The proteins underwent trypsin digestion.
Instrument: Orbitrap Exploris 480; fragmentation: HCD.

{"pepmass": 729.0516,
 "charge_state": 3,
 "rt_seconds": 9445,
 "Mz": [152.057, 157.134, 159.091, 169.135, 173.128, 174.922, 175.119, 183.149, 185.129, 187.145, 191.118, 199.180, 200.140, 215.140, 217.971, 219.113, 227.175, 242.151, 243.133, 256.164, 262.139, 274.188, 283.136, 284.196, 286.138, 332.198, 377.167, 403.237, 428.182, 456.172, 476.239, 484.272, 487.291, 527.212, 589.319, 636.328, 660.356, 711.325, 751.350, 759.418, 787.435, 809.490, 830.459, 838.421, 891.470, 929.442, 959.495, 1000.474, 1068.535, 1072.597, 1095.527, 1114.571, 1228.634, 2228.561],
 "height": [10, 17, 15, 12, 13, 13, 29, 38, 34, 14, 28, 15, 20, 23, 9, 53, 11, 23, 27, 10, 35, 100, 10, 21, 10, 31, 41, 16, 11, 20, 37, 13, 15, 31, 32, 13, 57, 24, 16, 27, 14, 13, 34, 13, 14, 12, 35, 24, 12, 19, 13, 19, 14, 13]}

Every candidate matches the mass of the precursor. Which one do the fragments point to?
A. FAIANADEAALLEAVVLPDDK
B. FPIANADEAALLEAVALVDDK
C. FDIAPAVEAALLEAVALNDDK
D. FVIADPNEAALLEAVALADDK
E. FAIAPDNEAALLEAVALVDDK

Choice E, FAIAPDNEAALLEAVALVDDK.

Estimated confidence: 0.99
Peak assignments:
- y2 +DK, 262.139
- y3 +D, 377.167
- y4 +V, 476.239
- y5 +L, 589.319
- y6 +A, 660.356
- y7 +V, 759.418
- y8 +A, 830.459
- y9 +E, 959.495
- y10 +L, 1072.597
- b2 +FA, 219.113
- b3 +I, 332.198
- b4 +A, 403.237
- b9, 929.442
- b10 +A, 1000.474
- b11-H2O, 1095.527
- a2, 191.118
- int AI-CO, 157.134
- int AI, 185.129
- int LL-CO, 199.180
- int LE-CO, 215.140
- int LL, 227.175
- int AVA, 242.151
- int LE, 243.133
- int AIA, 256.164
- int VAL, 284.196
- int PDNE, 456.172
- int PDNEA, 527.212